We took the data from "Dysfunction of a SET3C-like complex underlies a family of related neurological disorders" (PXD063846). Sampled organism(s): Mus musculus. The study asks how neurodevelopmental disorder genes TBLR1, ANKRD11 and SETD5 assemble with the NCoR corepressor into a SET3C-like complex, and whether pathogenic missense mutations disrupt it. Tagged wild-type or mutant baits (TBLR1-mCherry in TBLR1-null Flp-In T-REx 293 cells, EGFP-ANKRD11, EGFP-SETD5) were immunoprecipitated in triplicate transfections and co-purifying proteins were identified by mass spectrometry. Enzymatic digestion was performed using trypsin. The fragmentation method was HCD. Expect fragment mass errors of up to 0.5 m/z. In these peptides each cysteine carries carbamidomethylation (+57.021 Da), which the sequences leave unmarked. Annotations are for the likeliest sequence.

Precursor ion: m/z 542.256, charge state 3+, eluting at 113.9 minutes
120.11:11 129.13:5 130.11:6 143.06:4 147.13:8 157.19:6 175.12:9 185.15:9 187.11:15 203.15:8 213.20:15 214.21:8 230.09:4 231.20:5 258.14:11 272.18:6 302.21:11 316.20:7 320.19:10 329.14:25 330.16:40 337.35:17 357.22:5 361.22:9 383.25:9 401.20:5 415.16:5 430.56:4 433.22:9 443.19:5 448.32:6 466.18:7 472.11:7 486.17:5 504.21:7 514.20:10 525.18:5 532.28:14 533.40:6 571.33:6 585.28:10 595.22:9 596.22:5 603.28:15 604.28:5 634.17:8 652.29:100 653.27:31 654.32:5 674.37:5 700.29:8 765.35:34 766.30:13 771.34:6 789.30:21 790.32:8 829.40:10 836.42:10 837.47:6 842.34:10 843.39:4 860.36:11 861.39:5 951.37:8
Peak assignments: 147.13: y1, 466.18: y3, 595.22: y4, 652.29: y5, 765.35: y6, 383.25: y6^2, 836.42: y7, 951.37: y8, 203.15: b2, 433.22: b4, 532.28: b5, 603.28: b6, 302.21: b6^2, 674.37: b7, 789.30: b8, 860.36: b9, 129.13: y1-18, 130.11: y1-17, 320.19: y2-17, 185.15: b2-18, 415.16: b4-18, 514.20: b5-18, 585.28: b6-18, 771.34: b8-18, 842.34: b9-18, 571.33: b12-18^2, 175.12: a2, 504.21: a5, 533.40: b5 iso1, 596.22: y4 iso1, 604.28: b6 iso1, 653.27: y5 iso1, 766.30: y6 iso1, 790.32: b8 iso1, 837.47: y7 iso1, 843.39: b9-18 iso1, 861.39: b9 iso1
Likeliest peptide: MATEVAADALGEEW(kyn)K
Certainty: 0.90
Modifications: oxidation to kynurenine on W14
Chemical formula: C69H109N17O26S
Theoretical neutral mass: 1623.7450 Da
Protein: Small ribosomal subunit protein eS6 (Rps6, P62754)
Residues: 32-46
Neutral mass: 1623.746 Da
Residues whose order the peaks leave open: M1-A2, T3-E4, E13-W14